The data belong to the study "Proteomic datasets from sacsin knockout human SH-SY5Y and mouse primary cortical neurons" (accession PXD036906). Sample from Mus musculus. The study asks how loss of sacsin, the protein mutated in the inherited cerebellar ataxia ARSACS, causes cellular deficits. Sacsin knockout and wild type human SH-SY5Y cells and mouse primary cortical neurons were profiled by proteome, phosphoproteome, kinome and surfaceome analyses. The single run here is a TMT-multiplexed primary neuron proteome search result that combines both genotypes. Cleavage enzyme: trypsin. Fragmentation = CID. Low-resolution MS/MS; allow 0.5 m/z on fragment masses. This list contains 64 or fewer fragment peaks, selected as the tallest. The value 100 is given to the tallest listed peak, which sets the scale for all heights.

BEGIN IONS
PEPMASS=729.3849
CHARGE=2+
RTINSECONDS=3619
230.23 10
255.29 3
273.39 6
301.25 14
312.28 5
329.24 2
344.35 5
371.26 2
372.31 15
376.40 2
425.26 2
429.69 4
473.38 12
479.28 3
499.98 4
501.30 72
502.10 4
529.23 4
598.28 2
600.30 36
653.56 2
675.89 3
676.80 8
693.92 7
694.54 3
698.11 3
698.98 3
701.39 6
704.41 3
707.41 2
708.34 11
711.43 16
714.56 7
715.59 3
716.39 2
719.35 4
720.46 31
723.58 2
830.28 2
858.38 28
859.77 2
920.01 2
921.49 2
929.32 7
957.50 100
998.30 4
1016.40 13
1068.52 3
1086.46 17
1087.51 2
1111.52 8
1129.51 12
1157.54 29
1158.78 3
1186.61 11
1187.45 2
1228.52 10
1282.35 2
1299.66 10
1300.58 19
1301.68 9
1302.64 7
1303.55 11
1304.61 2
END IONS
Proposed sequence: (tmt)-AAEPMEASLGPR
Match confidence: almost certain
Modified residues: a TMT 6/10/11-plex tag on the N-terminus | Chemical formula: C59[13C]4H105N16[15N]O20S | Calculated monoisotopic mass: 1456.7547 Da | Mass error: +0.4 ppm | Order not fixed by the main ion series: M5-E6, P11-R12
Fragment annotation: 301.25 -> b1+, 329.24 -> y3+, 344.35 -> a2+, 372.31 -> b2+, 425.26 -> y4-NH3+, 473.38 -> a3+, 479.28 -> y9++, 501.30 -> b3+, 529.23 -> y5+, 598.28 -> b4+, 600.30 -> y6+, 701.39 -> a5+, 711.43 -> b5-H2O+ or y7-H2O+, 720.46 -> p-H2O++, 858.38 -> b6+, 929.32 -> b7+, 957.50 -> y9+, 1016.40 -> b8+, 1068.52 -> y10-H2O+, 1086.46 -> y10+, 1087.51 -> y10+ isotope, 1111.52 -> b9-H2O+, 1129.51 -> b9+, 1157.54 -> y11+, 1186.61 -> b10+, 1187.45 -> b10+ isotope